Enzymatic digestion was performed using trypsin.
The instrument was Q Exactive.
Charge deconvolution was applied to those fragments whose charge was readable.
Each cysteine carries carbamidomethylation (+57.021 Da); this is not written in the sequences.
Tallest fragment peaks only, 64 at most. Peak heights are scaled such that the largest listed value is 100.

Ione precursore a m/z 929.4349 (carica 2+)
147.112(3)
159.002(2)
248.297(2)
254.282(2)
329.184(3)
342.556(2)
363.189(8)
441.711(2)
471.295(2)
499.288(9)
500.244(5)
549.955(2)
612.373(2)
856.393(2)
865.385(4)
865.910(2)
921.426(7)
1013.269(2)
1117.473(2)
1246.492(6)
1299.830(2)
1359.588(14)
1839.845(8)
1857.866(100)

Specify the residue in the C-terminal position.
K, lysine.

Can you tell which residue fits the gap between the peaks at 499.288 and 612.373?
Gap of 113.085 observed, consistent with residue mass 113.084 for leucine or isoleucine (L/I).

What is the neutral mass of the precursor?
1856.855 Da. Working: subtract the proton mass 1.00728 from the m/z, then multiply by 2.

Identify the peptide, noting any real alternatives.
  KAEGILENDQMEHSEK (secure, 99%)

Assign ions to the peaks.
147.112 y1; 329.184 b3; 363.189 y3; 471.295 a5; 499.288 b5; 500.244 y4; 612.373 b6; 856.393 b15^2; 865.385 y15^2; 1117.473 y9; 1246.492 y10; 1359.588 y11; 1857.866 precursor

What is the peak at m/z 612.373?
That's b6 at m/z 612.373, in other words the first 6 residues (KAEGIL), charge 1+.

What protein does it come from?
Putative rRNA methyltransferase (CELE_H06I04.3, Q9N5N9), residues 727 to 742.

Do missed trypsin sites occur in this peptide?
The missed-cleavage count is 1, with no cut after K1.